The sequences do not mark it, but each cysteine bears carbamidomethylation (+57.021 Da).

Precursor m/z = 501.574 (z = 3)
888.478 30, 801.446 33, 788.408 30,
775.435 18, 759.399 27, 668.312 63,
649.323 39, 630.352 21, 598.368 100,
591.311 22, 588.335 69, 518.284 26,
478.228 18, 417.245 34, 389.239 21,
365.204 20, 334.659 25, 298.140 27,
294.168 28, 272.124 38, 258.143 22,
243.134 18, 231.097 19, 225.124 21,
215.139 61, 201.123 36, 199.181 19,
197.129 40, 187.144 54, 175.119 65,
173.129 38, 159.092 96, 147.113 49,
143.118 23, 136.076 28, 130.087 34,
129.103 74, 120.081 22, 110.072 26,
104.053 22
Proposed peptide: RHATSDWMELEK
How sure: very high
Not ruled out: nothing close
Chemical formula: C64H99N19O21S
Calculated mass: 1501.6984 Da
Bond coverage: 7 of 11
Protein match: Peptide chain release factor 3 (prfC, Q1CZP6)
Protein positions: 52-63
Organism: Myxococcus xanthus
Precursor neutral mass: 1501.700 Da
Residues the ladder does not order: R1-H2, T4-D6, L10-E11
Annotated peaks: {"Imm-M": 104.053, "Imm-H": 110.072, "y1-H2O+": 129.103, "y1-NH3+": 130.087, "y1+": 147.113, "Imm-W": 159.092, "y2-H2O+": 258.143, "b2+": 294.168, "b6++": 334.659, "b3+": 365.204, "y3+": 389.239, "y4+": 518.284, "y5+": 649.323, "b6+": 668.312}

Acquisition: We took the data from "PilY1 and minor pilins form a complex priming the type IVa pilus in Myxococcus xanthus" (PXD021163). Sample source (organism): Myxococcus xanthus DK 1622. Recorded for this sample: strain: DK1622 derivative. Protease: trypsin. Instrument for these spectra: Q Exactive.